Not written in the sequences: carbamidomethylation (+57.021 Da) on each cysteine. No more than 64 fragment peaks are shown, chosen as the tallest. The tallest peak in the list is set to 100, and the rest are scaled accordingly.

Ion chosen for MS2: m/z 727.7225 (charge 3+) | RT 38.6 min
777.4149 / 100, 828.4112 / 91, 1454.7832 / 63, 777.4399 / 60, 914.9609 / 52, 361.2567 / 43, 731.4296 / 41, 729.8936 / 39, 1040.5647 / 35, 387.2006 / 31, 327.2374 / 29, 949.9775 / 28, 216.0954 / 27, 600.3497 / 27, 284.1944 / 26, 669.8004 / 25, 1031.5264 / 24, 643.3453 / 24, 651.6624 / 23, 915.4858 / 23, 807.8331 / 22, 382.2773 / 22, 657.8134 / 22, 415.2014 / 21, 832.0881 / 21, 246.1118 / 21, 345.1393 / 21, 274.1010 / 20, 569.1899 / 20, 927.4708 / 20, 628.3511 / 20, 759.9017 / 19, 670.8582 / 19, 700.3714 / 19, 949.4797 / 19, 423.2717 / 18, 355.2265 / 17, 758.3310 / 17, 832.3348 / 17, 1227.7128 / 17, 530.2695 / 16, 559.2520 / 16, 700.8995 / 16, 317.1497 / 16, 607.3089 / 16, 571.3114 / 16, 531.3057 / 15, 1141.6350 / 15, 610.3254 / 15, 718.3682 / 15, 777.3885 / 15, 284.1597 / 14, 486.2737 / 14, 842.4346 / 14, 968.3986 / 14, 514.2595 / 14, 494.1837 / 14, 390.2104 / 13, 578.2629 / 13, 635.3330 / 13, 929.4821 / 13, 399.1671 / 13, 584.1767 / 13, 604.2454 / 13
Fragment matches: 828.4112 -> y8; 927.4708 -> y9 +V; 1040.5647 -> y10 +L; 700.3714 -> y13^2 +PYV; 777.4149 -> y15^2 +PG; 949.4797 -> y19^2; 284.1944 -> b3 +LVA; 530.2695 -> y5-NH3; 643.3453 -> y12-NH3^2; 610.3254 -> b7-H2O; 216.0954 -> int. ASG; 274.1010 -> int. SGE; 345.1393 -> int. ASGE; 949.9775 -> y19^2 isotope
Candidates: {"LVAASGEPGPYVLVGHSMAGLR": "fairly high, 90%"}
Mods: none | Error: +2.0 ppm | Bond coverage: 6 of 21

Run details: Sampled organism(s): Caulobacter vibrioides NA1000. Conditions of this sample: strain: NA1000; material: whole cells. The digest was prepared with trypsin. The instrument was timsTOF Pro.